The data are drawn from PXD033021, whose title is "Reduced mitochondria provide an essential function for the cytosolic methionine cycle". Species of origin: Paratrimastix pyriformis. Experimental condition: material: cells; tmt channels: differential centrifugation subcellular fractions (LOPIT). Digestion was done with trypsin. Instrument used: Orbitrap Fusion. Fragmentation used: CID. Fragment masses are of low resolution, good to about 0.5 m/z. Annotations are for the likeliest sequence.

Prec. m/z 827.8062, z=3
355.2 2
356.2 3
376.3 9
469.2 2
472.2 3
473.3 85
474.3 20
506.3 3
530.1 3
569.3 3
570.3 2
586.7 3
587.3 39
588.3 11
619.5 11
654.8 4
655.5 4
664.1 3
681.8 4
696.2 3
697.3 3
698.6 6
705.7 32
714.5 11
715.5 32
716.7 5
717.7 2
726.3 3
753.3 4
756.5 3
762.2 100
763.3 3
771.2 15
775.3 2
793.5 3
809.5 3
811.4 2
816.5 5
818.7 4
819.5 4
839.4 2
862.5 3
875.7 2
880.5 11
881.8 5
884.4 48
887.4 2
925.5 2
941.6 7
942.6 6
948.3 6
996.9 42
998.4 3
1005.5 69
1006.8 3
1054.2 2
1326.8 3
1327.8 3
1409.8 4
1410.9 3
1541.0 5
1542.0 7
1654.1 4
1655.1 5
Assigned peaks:
376.3 → y1+ +K(tmt)
473.3 → y2+ +P
587.3 → y3+ +N
715.5 → y4+ +Q
941.6 → y6+ +IL
506.3 → b2+ +(tmt)-YL
619.5 → b3+ +I
793.5 → b5+ +SS
880.5 → b6+ +S
1326.8 → b10+
664.1 → b10++
714.5 → b11++ +T
1541.0 → b12+ +I
771.2 → b12++
1654.1 → b13+ +I
884.4 → b14++ +L
948.3 → b15++ +Q
1005.5 → b16++ +N
862.5 → b6-H2O+
1409.8 → b11-H2O+
705.7 → b11-H2O++
762.2 → b12-H2O++
474.3 → y2+ isotope
588.3 → y3+ isotope
716.7 → y4+ isotope
1327.8 → b10+ isotope
1410.9 → b11-H2O+ isotope
1655.1 → b13+ isotope
Peptide: (tmt)-YLISSSPDSFTIILQNPK(tmt)
ID confidence: near certain
Modifications: a TMT 6/10/11-plex tag on the N-terminus and a TMT 6/10/11-plex tag on K18
Chemical formula: C109[13C]8H187N23[15N]2O33
Calculated monoisotopic mass: 2480.3932 Da
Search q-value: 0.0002
From protein: Auxin transport protein BIG (PAPYR_8637, A0ABQ8UET3)
Measured neutral mass: 2480.397 Da